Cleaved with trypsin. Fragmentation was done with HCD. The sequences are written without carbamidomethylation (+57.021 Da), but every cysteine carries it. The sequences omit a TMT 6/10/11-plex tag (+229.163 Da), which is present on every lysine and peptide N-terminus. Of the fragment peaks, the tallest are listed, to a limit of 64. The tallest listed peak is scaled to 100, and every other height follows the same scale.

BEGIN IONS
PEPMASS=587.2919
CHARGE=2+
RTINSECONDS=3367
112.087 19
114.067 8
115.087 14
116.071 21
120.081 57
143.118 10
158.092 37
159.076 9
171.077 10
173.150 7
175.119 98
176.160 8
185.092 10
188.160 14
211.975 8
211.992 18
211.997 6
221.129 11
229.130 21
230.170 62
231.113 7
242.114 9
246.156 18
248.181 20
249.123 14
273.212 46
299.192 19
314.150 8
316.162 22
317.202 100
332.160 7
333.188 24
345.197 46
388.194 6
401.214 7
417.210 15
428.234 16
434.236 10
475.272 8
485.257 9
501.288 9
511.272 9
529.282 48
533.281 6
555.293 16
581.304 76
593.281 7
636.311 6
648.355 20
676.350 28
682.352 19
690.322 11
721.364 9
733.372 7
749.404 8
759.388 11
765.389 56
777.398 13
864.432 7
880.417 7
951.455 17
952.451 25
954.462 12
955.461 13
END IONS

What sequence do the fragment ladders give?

Precursor (2+) at m/z 587.2919: neutral mass 1172.569 Da.

Beginning at water plus a proton (19.018), read the y ions from the C-terminus:
y1 175.119: +156.101 = R
y2 246.156: +71.037 = A
y3 333.188: +87.032 = S
y4 434.236: +101.048 = T
y5 581.304: +147.068 = F
y6 682.352: +101.048 = T
MH+ minus the last y ion: 491.22 = a gap that could be D + M(+15.99), or M + M, after taking off the terminal +229.16

b series from the N-terminal end, starting value H+ (1.007):
b1 345.197: +344.190 = D with the terminal +229.16
b3 593.281: +248.084 = a gap that could be M(+15.99) + T

The complement of y 682.352 lies 147.03 from b 345.197: M(+15.99)

So the match is DM[+15.9949]TFTSAR, and its mass works out to 1172.570 Da.

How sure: 0.99
Peaks accounted for:
imm. R-NH3	112.09
imm. F	120.08
y1-NH3+	158.09
SA internal	159.08
y1+	175.12
TF-CO internal	221.13
y2-NH3+	229.13
cleaved tag	230.17
TF-H2O internal	231.11
y2+	246.16
TF internal	249.12
y3-NH3+	316.16
a1+	317.20
y3+	333.19
b1+	345.20
y4-NH3+	417.21
b2-CH4SO+	428.23
y4+	434.24
b3-CH4SO+	529.28
precursor-CH4SO++	555.29
y5+	581.30
b3+	593.28
b4-CH4SO+	676.35
y6+	682.35
y7-CH4SO+	765.39
b5-CH4SO+	777.40
b6-CH4SO+	864.43